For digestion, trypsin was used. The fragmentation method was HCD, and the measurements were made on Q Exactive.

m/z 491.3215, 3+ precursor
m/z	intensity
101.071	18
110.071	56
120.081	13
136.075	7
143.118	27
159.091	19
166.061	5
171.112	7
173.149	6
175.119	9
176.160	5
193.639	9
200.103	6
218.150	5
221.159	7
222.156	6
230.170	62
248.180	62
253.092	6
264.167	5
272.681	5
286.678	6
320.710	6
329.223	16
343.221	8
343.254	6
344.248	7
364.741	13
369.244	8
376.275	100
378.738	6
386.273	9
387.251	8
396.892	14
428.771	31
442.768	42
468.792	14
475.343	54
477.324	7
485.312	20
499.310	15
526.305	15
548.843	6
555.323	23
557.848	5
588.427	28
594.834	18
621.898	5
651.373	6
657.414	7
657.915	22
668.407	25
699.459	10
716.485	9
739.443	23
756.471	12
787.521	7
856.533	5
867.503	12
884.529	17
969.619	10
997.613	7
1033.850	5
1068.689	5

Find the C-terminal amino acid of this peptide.
That is lysine (K).

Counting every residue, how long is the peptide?
A total of 8 residues.

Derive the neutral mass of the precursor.
1470.943 Da, the result of (m/z minus 1.00728) times 3.

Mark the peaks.
376.275: y1 +K[TMT6plex]; 475.343: y2 +V; 588.427: y3 +L; 716.485: y4 +Q; 787.521: y5 +A; 386.273: b1 +[TMT6plex]-R; 193.639: b1^2; 286.678: b2^2 +W; 343.221: b3^2 +L; 756.471: b4 +A; 378.738: b4^2; 884.529: b5 +Q; 442.768: b5^2; 997.613: b6 +L; 499.310: b6^2; 548.843: b7^2 +V; 699.459: y4-17; 555.323: b2-17; 668.407: b3-17; 739.443: b4-17; 867.503: b5-17; 856.533: a5; 969.619: a6; 200.103: int AQ; 101.071: imm(Q); 159.091: imm(W); 230.170: tag ion

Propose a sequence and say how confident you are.
[TMT6plex]-RWLAQLVK[TMT6plex]
How sure: almost certain

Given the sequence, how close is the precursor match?
A theoretical m/z of 491.3220 puts the error at -0.9 ppm.

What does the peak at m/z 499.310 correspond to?
The ion observed at m/z 499.310 is b6^2. It represents the first 6 residues (RWLAQL), charge 2+.

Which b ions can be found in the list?
b1, b2, b3, b4, b5, b6 and b7.